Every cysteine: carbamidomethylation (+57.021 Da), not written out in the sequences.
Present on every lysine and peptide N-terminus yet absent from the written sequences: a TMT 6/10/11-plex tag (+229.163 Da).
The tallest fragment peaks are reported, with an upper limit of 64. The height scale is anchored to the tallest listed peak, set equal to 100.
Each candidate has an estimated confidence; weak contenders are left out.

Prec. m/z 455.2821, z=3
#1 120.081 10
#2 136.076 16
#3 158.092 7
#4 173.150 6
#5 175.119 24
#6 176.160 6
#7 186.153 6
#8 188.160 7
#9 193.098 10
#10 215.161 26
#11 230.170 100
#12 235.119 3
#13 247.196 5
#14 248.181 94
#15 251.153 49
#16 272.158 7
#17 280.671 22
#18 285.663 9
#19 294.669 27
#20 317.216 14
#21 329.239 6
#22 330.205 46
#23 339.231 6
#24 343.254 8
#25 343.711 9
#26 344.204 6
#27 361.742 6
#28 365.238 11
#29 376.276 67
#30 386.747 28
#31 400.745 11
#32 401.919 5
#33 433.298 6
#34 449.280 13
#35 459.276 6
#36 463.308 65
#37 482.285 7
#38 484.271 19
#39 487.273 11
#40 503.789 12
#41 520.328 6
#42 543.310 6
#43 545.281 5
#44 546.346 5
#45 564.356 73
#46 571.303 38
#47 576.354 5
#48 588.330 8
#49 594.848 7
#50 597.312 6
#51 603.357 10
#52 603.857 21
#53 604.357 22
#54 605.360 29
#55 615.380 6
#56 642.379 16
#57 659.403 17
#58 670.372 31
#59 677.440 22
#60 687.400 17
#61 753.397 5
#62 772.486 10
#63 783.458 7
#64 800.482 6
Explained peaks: [(230.170, "whole tag"), (251.153, "b2^2"), (285.663, "b3-18^2"), (294.669, "b3^2"), (344.204, "b4^2"), (376.276, "y1"), (400.745, "b5^2"), (449.280, "precursor-18^3"), (463.308, "y2"), (484.271, "b2-17"), (546.346, "y3-18"), (564.356, "y3"), (571.303, "b3-17"), (588.330, "b3"), (659.403, "a4"), (670.372, "b4-17"), (677.440, "y4"), (687.400, "b4"), (772.486, "a5"), (783.458, "b5-17"), (800.482, "b5")]
Candidate peptides:
#1 RDSVLTSK, 0.99
Modified residues: only the fixed ones
Elemental formula: C53[13C]8H108N14[15N]2O18
Precursor error: +0.6 ppm
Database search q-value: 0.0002
Source protein: DnaJ homolog subfamily C member 8 (DNAJC8, O75937)
Position in protein: 33-40
Taxon: Homo sapiens
Order taken from the database: R1-D2

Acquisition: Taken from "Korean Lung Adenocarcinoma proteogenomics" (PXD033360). Sample source (organism): Homo sapiens. Sample details: material: lung tissue; clinical group: never-smoker lung adenocarcinoma without EGFR or ALK alteration; extract: tryptic peptides, high-pH reversed-phase fraction, global proteome; fraction: 1. The protease here was trypsin. Mass spectrometer Q Exactive, fragmentation HCD.